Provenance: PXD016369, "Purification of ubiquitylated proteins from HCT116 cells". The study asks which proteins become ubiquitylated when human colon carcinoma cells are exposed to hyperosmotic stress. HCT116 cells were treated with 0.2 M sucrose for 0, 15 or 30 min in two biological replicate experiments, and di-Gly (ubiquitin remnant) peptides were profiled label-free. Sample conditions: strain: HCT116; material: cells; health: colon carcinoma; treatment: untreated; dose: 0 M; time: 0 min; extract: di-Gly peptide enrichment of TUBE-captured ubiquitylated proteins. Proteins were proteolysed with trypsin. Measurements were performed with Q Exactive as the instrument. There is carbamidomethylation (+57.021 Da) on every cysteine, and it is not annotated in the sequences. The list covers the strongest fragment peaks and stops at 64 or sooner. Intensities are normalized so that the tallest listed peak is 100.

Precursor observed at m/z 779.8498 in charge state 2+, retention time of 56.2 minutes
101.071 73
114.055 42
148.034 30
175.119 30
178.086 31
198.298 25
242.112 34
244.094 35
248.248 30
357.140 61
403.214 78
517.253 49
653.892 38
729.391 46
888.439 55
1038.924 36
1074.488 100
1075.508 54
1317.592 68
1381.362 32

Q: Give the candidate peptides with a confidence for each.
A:
#1 (ac)-AQDQGEK(gg)ENPMR (99%)

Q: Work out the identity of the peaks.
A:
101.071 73 imm(Q)
114.055 42 b(1)
148.034 30 n/a
175.119 30 y(1)
178.086 31 n/a
198.298 25 n/a
242.112 34 b(2)
244.094 35 int. QD
248.248 30 n/a
357.140 61 b(3)
403.214 78 y(3)
517.253 49 y(4)
653.892 38 n/a
729.391 46 n/a
888.439 55 y(6)
1038.924 36 n/a
1074.488 100 y(8)
1075.508 54 n/a
1317.592 68 y(10)
1381.362 32 n/a

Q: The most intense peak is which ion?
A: You are looking at y(8) at m/z 1074.488, which corresponds to the last 8 residues (GEKENPMR), charge 1+.

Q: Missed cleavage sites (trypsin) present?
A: It has none.